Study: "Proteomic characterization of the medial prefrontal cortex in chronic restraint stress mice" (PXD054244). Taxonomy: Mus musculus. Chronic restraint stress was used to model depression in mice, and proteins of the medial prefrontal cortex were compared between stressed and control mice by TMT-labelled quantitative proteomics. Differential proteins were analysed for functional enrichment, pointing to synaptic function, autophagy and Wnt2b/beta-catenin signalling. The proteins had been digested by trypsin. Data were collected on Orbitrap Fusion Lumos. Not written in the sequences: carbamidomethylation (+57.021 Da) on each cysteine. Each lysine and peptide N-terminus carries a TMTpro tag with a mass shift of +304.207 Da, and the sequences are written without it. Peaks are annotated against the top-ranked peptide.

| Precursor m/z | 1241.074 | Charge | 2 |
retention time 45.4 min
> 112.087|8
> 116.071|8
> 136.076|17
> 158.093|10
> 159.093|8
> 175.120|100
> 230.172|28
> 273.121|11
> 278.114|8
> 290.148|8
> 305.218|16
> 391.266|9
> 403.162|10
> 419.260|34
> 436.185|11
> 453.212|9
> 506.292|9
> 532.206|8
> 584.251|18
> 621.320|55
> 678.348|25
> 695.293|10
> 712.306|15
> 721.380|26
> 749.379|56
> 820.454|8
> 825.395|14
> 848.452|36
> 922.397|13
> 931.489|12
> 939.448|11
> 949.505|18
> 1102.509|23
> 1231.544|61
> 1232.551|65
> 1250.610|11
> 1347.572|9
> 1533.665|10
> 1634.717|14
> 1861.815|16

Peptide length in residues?
Residue count: 18.

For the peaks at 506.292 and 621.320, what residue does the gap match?
The spacing comes out at 115.028. That corresponds to aspartate (D), residue mass 115.027.

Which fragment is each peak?
- 175.120: y1
- 1232.551: precursor-NH3^2
- 1231.544: y9
- 749.379: b5
- 621.320: b3
- 848.452: b6
- 419.260: b1
- 721.380: a5
- 678.348: b4
- 1102.509: y8
- 949.505: b7
- 584.251: y4
- 136.076: Y immonium
- 305.218: whole tag
- 712.306: y5
- 825.395: y6
- 922.397: y7-NH3
- 931.489: b7-H2O
- 436.185: y3-NH3
- 939.448: y7
- 1250.610: b9
- 273.121: y2-NH3
- 695.293: y5-NH3
- 403.162: int. TWD
- 158.093: y1-NH3
- 453.212: y3
- 506.292: b2
- 391.266: a1
- 820.454: a6
- 159.093: W immonium
- 290.148: y2
- 278.114: int. YN
- 112.087: R-NH3 immonium
- 532.206: int. TWDE

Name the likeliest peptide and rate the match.
NSDGAVTWDEYNIQMYDR
Reliability: near certain, 99%

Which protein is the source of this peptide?
Reticulocalbin-2 (Rcn2, Q8BP92), residues 115 to 132.

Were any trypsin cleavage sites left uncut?
None.

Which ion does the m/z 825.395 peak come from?
m/z 825.395 is y6: the last 6 residues (IQMYDR), charge 1+.